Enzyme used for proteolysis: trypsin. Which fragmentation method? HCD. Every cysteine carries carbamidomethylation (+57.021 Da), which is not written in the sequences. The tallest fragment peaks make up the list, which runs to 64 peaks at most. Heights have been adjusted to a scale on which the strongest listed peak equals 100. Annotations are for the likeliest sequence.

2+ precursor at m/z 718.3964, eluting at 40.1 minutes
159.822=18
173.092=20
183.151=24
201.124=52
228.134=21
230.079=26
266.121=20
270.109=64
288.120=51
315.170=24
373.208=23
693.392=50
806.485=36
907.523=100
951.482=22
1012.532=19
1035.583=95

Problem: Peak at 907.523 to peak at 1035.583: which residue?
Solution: The spacing comes out at 128.060. That corresponds to glutamine (Q), residue mass 128.059.

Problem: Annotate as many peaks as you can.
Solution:
b(2) 173.092
b(3)-H2O 270.109
b(3) 288.120
y(5) 693.392
y(6) 806.485
y(7) 907.523
y(8) 1035.583

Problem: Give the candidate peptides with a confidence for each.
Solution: ATDIQTLYEILR
Confidence: 0.99

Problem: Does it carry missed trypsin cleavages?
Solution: Zero.

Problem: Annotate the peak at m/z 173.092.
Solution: m/z 173.092: b(2), the first 2 residues (AT), charge 1+.